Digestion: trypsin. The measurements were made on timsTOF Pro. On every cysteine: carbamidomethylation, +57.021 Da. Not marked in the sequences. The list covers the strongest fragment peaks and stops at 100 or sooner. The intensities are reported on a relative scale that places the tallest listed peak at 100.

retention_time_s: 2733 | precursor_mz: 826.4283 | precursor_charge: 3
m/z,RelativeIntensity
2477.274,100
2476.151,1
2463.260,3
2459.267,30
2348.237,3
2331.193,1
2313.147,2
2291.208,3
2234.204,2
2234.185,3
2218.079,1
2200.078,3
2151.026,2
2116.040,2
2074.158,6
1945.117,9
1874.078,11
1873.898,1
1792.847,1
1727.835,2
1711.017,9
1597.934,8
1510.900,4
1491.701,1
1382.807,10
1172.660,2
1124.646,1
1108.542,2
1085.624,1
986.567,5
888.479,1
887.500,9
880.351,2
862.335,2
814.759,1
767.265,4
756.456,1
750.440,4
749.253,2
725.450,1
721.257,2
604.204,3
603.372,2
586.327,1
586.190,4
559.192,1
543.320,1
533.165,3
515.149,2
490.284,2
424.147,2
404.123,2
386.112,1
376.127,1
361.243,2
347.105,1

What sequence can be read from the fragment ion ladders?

From precursor m/z 826.4283 and charge 3+, the neutral mass comes to 2476.263 Da.

Here is the y series, read from the C-terminus and starting from water plus a proton (19.018):
y? 361.243: +342.225 = residues not identified by this step
y? 490.284: +129.041 = E
y? 603.372: +113.088 = L/I
y? 750.440: +147.068 = F
y? 887.500: +137.060 = H
y? 986.567: +99.067 = V
y? 1085.624: +99.057 = V
y? 1172.660: +87.036 = S
y? 1382.807: +210.147 = possibly L/I + P (order not shown)
y? 1510.900: +128.093 = K
y? 1597.934: +87.034 = S
y? 1711.017: +113.083 = L/I
y? 1874.078: +163.061 = Y
y? 1945.117: +71.039 = A
y? 2074.158: +129.041 = E
y? 2234.185: +160.027 = C(+57.02)
y? 2291.208: +57.023 = G
y? 2348.237: +57.029 = G
MH+ - last y ion: 129.03 = E

b ions: N-terminus first, starting mass one proton (1.007):
b? 404.123: +403.116 = residues not identified by this step
b? 533.165: +129.042 = E
b? 604.204: +71.039 = A
b? 767.265: +163.061 = Y
b? 880.351: +113.086 = L/I
b? 1491.701: +611.350 = residues not identified by this step
b? 1727.835: +236.134 = possibly H + V (order not shown)
b? 2218.079: +490.244 = residues not identified by this step
Subtracting water and the last b ion from MH+: 241.18 = possibly K + L/I (order not shown)

Given the precursor mass, the b ion at 2218.079 and the y ion at 361.243 break bonds that are 101.04 apart: T

Combined: EGGCEAYLSK(210.147 Da)SVVHFLET(241.18 Da). These steps give only the mass of each gap. Leu and Ile weigh the same, so both are written L.

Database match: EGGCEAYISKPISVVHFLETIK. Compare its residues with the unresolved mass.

- PI: calculated 210.137, observed 210.147
- IK: calculated 241.179, observed 241.18
The whole peptide comes to 2476.267 Da, against 2476.263 measured.

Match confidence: confident
Fragment matches:
2477.27: p+
1874.08: y16+
1382.81: y12+
1945.12: y17+
1711.02: y15+
887.50: y7+
1597.93: y14+
2074.16: y18+
986.57: y8+
767.27: b7+
586.19: b6-H2O+
1510.90: y13+
750.44: y6+
2234.19: y19+
2291.21: y20+
533.17: b5+
604.20: b6+
2348.24: y21+
2200.08: b20-H2O+
515.15: b5-H2O+
603.37: y5+
880.35: b8+
1172.66: y10+
490.28: y4+
404.12: b4+
1727.84: b16+
2313.15: b21-H2O+
749.25: b7-H2O+
361.24: y3+
862.34: b8-H2O+
386.11: b4-H2O+
1085.62: y9+
376.13: a4+
543.32: y9++
2218.08: b20+
1491.70: b14+
2331.19: b21+